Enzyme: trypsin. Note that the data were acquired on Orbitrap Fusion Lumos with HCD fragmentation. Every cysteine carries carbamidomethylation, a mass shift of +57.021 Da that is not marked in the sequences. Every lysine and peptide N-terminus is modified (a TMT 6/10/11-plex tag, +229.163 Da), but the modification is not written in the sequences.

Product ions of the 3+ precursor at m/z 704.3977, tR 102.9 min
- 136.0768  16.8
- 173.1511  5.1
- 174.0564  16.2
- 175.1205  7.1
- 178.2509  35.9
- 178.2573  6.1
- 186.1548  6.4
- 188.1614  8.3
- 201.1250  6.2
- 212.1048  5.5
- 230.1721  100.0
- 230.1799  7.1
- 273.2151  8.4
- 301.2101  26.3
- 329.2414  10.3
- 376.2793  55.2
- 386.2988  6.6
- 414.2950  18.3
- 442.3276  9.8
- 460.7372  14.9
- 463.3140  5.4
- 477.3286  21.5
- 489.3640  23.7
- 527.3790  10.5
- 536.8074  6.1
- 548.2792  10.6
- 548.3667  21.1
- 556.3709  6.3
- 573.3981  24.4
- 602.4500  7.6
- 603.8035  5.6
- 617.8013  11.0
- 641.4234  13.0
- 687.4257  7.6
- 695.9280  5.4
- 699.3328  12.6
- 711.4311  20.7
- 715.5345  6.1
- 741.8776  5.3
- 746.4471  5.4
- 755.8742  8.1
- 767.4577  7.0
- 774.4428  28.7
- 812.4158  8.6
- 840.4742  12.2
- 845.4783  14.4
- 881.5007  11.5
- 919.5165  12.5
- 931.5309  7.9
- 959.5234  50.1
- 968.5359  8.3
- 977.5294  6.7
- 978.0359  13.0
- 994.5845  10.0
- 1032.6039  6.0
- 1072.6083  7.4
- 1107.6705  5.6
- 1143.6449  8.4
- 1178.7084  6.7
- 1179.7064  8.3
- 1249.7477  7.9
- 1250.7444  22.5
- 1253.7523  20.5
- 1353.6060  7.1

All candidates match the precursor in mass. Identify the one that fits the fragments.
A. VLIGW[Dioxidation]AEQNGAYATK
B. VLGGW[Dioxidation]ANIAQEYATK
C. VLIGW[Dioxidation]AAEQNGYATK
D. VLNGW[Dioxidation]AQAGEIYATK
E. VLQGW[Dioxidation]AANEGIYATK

The answer is B. Matching the b and y ions to the spectrum gives 6 for A, 14 for B, 6 for C, 7 for D and 7 for E.

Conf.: 0.90
Interpreted peaks: y(1) = 376.2793, y(2) = 477.3286, y(3) = 548.3667, y(4) = 711.4311, y(5) = 840.4742, y(6) = 968.5359, b(1) = 329.2414, b(2) = 442.3276, b(4) = 556.3709, b(5) = 774.4428, b(6) = 845.4783, b(7) = 959.5234, b(8) = 1072.6083, b(9) = 1143.6449, a(5) = 746.4471, a(7) = 931.5309, immonium Y = 136.0768, cleaved tag = 230.1721